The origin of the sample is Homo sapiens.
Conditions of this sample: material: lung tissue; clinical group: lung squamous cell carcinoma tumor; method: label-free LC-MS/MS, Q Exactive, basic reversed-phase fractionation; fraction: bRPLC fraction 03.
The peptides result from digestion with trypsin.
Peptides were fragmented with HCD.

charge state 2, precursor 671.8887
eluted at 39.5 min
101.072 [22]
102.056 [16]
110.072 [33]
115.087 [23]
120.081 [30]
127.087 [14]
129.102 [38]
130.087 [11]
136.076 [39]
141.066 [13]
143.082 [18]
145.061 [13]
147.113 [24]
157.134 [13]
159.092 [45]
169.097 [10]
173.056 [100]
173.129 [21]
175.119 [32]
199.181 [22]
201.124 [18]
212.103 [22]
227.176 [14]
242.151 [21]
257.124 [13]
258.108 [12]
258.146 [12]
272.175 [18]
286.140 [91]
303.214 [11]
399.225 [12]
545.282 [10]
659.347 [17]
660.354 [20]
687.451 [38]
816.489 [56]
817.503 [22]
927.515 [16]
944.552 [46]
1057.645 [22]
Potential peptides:
#1 (carb)-ELLQESALIRK (prob. 0.99)
PTMs: carbamylation on the N-terminus
Molecular formula: C58H103N17O19
Explained intensity: 57%
Backbone bonds with an ion: 7 of 10
From protein: Heat shock protein 75 kDa, mitochondrial (TRAP1, Q12931)
Position in protein: 403-413
Measured neutral mass: 1341.763 Da
Ion assignments: 101.072 imm. Q | 102.056 imm. E | 129.102 y1-H2O | 130.087 y1-NH3 | 145.061 a1 | 147.113 y1 | 173.056 b1 | 199.181 internal LL-CO | 227.176 internal LL | 242.151 internal LQ | 258.108 internal QE | 258.146 a2 | 286.140 b2 | 303.214 y2 | 399.225 b3 | 687.451 y6 | 816.489 y7 | 944.552 y8 | 1057.645 y9